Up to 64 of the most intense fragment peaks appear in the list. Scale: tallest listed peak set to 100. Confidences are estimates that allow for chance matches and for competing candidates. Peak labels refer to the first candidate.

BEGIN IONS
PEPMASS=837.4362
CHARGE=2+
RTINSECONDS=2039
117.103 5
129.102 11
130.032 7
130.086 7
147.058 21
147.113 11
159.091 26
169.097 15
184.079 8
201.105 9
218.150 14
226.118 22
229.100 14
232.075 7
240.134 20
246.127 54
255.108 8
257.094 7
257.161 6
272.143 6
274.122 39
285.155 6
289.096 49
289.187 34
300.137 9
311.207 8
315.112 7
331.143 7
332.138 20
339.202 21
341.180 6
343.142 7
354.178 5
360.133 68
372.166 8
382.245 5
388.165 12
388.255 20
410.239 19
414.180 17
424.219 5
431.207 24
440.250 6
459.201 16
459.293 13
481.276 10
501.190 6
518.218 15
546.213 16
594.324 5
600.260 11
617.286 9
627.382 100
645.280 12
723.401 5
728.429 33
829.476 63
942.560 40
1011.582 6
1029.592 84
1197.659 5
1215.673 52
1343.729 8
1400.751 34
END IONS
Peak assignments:
- y1, 147.113
- y2, 218.150
- y3, 289.187
- y4, 388.255
- y5, 459.293
- y7, 627.382
- y8, 728.429
- y9, 829.476
- y10, 942.560
- y11, 1029.592
- y12, 1215.673
- y14, 1343.729
- y15, 1400.751
- b2, 274.122
- b3, 331.143
- b4, 388.165
- b5, 459.201
- b6, 645.280
- y1-H2O, 129.102
- y1-NH3, 130.086
- y11-H2O, 1011.582
- y12-H2O, 1197.659
- a2, 246.127
- a5, 431.207
- a6, 617.286
- int(PA), 169.097
- int(C(pam)G), 232.075
- int(PAA), 240.134
- int(C(pam)GG), 289.096
- int(PAAV), 339.202
- int(TPAA), 341.180
- int(C(pam)GGA), 360.133
- int(GGAW), 372.166
- int(PAAVA), 410.239
- int(PAAVAA), 481.276
- Imm-W, 159.091
Top candidate: VC(pam)GGAWSLTTPAAVAAK - 75%

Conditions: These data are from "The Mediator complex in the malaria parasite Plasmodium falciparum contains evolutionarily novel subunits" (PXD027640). Taxon: Plasmodium falciparum 3D7. The study asks whether Plasmodium falciparum has a Mediator complex. It identifies interaction partners of the conserved Mediator subunit PfMed31 by co-immunoprecipitation of HA-tagged PfMed31 from parasites, followed by mass spectrometry. Only one pull-down run is deposited. Sample details: strain: 3D7; genotype: PfMed31 HA-tagged; treatment: bait: PfMed31-HA. Digestion of the proteins employed trypsin. The mass spectrometer was Q Exactive.